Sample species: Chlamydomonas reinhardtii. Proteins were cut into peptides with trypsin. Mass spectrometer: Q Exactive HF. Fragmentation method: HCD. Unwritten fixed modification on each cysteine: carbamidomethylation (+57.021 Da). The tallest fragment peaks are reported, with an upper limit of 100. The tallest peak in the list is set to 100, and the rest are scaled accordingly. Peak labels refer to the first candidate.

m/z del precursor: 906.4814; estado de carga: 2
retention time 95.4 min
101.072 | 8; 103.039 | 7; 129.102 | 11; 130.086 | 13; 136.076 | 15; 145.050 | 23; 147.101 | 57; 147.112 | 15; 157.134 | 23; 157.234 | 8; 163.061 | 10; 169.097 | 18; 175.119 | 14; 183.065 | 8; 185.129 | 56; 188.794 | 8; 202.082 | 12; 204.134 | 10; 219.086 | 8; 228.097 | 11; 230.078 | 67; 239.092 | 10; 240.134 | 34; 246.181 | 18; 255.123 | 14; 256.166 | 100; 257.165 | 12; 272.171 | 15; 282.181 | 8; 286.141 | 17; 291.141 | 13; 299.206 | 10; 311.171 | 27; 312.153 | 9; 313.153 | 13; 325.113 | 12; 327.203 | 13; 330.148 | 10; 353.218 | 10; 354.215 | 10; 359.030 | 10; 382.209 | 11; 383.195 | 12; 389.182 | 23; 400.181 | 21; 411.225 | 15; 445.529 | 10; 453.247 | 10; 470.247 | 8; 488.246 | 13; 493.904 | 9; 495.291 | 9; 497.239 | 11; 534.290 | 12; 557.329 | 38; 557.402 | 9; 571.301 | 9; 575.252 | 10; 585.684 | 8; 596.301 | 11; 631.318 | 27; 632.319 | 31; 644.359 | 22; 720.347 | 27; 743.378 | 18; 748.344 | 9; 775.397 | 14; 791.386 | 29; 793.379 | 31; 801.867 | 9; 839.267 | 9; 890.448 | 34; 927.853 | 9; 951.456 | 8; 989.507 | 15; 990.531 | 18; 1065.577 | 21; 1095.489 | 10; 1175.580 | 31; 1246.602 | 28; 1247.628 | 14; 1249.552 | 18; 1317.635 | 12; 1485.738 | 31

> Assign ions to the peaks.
{"y1 +K": 147.112, "y2 +G": 204.134, "y6": 534.290, "y8 +GE": 720.347, "y9 +A": 791.386, "y10 +V": 890.448, "y11 +V": 989.507, "y13 +GE": 1175.580, "y17": 1485.738, "y17^2+": 743.378, "b2 +AL": 185.129, "b3 +A": 256.166, "b4 +A": 327.203, "b6 +PA": 495.291, "y1-H2O": 129.102, "y1-NH3": 130.086, "a2": 157.134, "a4": 299.206, "AAP internal": 240.134, "AAPA internal": 311.171, "LAAP internal": 353.218}

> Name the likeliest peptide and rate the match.
ALAAPAAAGEVVAGEASTAGK
Certainty: 99%
Other possibilities: none found
Likely co-fragmented peptide: DNLGYTDEEMSPVDVK (2+), giving b2 230.078, y2 246.181, b4 400.181, y5 557.329, y6 644.359, y7 775.397, y11 1249.552